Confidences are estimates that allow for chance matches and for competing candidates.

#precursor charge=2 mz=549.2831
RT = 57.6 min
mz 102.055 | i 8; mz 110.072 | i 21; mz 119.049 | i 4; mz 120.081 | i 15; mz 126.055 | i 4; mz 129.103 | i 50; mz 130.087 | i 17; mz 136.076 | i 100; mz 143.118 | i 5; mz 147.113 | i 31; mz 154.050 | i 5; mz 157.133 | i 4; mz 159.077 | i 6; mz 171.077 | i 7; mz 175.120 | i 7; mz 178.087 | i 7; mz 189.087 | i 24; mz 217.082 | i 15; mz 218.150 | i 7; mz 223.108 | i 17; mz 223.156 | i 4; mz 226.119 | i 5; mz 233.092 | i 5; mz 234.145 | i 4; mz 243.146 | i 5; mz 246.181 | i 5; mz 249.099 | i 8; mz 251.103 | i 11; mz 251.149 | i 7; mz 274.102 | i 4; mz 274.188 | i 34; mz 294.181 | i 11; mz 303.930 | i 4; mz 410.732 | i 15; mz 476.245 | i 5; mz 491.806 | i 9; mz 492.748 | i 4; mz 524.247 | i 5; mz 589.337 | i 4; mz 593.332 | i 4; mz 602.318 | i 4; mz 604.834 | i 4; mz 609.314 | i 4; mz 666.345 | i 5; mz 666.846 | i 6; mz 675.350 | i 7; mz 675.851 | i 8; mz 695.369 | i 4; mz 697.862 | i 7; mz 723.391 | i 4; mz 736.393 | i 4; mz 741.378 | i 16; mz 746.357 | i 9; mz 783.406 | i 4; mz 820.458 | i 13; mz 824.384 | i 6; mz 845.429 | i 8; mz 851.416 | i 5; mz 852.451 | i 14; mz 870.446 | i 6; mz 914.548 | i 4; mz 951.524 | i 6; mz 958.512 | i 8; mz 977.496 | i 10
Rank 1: LNSGHISDVR - 80%
Annotated peaks:
110.072	immonium H
175.120	y1+
274.188	y2+
476.245	y4+
492.748	y9++
589.337	y5+
783.406	y7+
824.384	b8+
870.446	y8+

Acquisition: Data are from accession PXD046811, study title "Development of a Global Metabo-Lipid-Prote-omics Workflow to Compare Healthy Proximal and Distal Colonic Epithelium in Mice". Organism: Mus musculus. Conditions of this sample: genotype: wild type; health: healthy. Protein digestion was performed with trypsin. MS/MS on Q Exactive HF-X, fragmentation by HCD.